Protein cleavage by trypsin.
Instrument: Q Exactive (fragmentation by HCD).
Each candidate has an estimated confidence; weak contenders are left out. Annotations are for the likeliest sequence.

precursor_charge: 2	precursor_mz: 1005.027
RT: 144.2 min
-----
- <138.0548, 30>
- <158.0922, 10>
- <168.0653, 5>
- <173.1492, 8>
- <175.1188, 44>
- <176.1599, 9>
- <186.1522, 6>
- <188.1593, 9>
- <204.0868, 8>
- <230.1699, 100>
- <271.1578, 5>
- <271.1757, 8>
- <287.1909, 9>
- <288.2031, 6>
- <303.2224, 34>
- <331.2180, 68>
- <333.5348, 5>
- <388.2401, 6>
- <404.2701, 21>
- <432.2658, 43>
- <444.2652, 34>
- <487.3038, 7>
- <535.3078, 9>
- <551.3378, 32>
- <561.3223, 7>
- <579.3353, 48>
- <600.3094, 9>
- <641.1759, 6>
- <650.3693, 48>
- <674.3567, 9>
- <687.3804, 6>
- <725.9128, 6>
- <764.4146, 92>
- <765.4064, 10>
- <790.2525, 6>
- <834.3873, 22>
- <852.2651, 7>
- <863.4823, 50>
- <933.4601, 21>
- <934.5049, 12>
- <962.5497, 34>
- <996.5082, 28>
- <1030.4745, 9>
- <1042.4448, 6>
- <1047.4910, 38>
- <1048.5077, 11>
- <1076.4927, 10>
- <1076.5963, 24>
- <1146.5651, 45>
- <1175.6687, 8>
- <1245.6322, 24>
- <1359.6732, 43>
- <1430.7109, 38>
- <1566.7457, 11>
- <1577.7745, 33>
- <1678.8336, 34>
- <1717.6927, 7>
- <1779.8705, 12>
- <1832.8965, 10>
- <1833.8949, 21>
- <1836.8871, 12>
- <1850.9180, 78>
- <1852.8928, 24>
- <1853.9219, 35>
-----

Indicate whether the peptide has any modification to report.
Yes. To be listed: a TMT 6/10/11-plex tag on the N-terminus and carbamidomethylation on C10.

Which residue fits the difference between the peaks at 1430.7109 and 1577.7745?
They sit 147.0636 apart, and that matches phenylalanine (F) (residue mass 147.0684).

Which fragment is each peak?
mz,ion
175.1188,y1 +R
288.2031,y2 +I
674.3567,y6
834.3873,y7 +C[Carbamidomethyl]
933.4601,y8 +V
1047.4910,y9 +N
1146.5651,y10 +V
1245.6322,y11 +V
1359.6732,y12 +N
1430.7109,y13 +A
1577.7745,y14 +F
1678.8336,y15 +T
331.2180,b1 +[TMT6plex]-T
432.2658,b2 +T
579.3353,b3 +F
650.3693,b4 +A
764.4146,b5 +N
863.4823,b6 +V
962.5497,b7 +V
1076.5963,b8 +N
1175.6687,b9 +V
158.0922,y1-NH3
271.1757,y2-NH3
600.3094,y5-NH3
1030.4745,y9-NH3
561.3223,b3-H2O
303.2224,a1
404.2701,a2
551.3378,a3
996.5082,p-NH3^2+
230.1699,tag ion

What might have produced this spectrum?
1) [TMT6plex]-TTFANVVNVC[Carbamidomethyl]GNQSIR (confidence 99%)